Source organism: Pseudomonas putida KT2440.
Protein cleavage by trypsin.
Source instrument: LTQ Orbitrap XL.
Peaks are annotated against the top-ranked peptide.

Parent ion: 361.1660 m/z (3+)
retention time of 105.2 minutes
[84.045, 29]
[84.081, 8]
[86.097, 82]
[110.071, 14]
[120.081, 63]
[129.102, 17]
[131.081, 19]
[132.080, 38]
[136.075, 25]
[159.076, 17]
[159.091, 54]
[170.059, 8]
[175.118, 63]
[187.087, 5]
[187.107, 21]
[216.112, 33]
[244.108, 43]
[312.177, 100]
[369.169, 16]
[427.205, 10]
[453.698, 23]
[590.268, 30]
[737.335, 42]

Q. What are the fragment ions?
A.
110.071 imm. H
120.081 imm. F
131.081 a2
136.075 imm. Y
159.076 b2
159.091 imm. W
175.118 y1
216.112 int(GW-28)
244.108 int(GW)
312.177 y2
369.169 y5(2+)
427.205 y3
453.698 y6-17(2+)
590.268 y4
737.335 y5

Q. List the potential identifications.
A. TGWFYDHR (very strong, 99%)

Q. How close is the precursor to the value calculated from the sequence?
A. Theoretical m/z 361.1665; mass error -1.4 ppm.

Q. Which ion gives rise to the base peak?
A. That's y2 at m/z 312.177, in other words the last 2 residues (HR), charge 1+.

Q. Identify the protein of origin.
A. Ribosomal RNA large subunit methyltransferase I (rlmI, Q88CQ3), residues 202 to 209.

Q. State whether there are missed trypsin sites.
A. The peptide contains none.